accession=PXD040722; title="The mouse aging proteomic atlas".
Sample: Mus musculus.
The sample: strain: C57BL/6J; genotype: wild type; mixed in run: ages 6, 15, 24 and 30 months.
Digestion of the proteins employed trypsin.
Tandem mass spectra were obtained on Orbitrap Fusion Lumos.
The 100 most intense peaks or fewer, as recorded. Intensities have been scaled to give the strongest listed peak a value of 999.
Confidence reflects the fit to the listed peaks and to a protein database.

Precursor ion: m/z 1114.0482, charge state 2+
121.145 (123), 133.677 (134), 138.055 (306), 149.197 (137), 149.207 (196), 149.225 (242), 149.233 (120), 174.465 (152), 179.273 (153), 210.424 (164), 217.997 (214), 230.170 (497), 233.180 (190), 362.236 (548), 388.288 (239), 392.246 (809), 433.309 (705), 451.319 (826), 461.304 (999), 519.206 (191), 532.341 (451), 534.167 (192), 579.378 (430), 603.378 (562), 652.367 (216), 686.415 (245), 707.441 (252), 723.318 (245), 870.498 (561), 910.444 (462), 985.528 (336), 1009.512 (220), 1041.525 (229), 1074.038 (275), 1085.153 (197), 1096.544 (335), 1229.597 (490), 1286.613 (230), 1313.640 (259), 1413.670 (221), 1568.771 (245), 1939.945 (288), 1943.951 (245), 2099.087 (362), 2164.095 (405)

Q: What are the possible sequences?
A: (+304.21)-GVAAM(+15.99)TM(+15.99)DEDYQQK(+304.21)
Probability correct: 0.99
Also possible: none

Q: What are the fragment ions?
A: 461.304 b2, 451.319 y1, 433.309 a2, 603.378 b4, 870.498 y4, 362.236 b1, 1229.597 y7, 532.341 b3, 579.378 y2, 985.528 y5, 707.441 y3, 686.415 b5-CH4SO

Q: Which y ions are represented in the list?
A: y1, y2, y3, y4, y5 and y7.

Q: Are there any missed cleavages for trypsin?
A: None.

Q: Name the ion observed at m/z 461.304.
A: The peak at m/z 461.304 belongs to b2, i.e. the first 2 residues (GV), charge 1+.